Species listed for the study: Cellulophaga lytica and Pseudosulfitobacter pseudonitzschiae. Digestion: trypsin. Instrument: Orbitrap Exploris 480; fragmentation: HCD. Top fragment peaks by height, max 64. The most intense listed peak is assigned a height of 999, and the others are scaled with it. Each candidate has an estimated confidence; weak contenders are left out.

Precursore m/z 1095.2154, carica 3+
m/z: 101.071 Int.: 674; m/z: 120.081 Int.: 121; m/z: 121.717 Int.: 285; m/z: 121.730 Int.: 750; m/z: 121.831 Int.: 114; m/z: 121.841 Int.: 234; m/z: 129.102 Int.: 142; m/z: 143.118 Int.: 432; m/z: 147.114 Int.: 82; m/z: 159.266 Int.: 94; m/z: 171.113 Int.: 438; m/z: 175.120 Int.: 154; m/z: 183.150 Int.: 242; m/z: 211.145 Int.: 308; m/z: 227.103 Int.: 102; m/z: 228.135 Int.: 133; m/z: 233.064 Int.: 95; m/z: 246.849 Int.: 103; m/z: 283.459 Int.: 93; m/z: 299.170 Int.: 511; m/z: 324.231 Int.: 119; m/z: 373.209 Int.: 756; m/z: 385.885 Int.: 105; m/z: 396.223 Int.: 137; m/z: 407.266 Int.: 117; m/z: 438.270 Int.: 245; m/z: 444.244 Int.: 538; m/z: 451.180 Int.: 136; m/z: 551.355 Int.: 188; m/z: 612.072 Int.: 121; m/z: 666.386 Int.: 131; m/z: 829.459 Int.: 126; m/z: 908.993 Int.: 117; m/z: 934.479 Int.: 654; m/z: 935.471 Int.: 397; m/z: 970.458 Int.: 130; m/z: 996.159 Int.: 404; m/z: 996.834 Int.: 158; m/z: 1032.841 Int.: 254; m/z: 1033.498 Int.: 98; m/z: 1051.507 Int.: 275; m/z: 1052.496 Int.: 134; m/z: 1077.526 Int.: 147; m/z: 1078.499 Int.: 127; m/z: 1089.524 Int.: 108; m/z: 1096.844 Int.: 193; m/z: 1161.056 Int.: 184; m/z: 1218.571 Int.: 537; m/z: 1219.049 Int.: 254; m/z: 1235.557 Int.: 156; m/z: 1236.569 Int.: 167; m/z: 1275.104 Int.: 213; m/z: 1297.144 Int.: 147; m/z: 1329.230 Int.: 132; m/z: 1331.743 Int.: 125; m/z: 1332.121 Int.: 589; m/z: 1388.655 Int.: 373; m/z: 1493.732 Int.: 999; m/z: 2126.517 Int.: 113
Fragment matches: 147.114 [y1 +K], 373.209 [y3 +PE], 444.244 [y4 +A], 934.479 [y8], 1235.557 [y11 +EGD], 1051.507 [y18(2+)], 171.113 [b2 +AV], 299.170 [b3 +Q], 396.223 [b4 +P], 129.102 [y1-18], 143.118 [a2], 1089.524 [p-17(3+)], 324.231 [int. PLL], 438.270 [int. VQPL], 551.355 [int. PLLNI], 666.386 [int. PLLNID], 101.071 [immonium Q], 120.081 [immonium F], 1236.569 [y11+i]
Peptide matches:
1. AVQPLLNIDAFYEAFDIKEGDPMYVAPEK	90%
PTMs: none; Theoretical neutral mass: 3282.6159 Da; Mass error: +2.6 ppm; Matched intensity: 39%; Bonds covered: 9 of 28; Source protein: Endothelin-converting enzyme 1 (Celly_1578, F0RA58); Location: 661-689; Taxon: Cellulophaga lytica; Precursor neutral mass: 3282.624 Da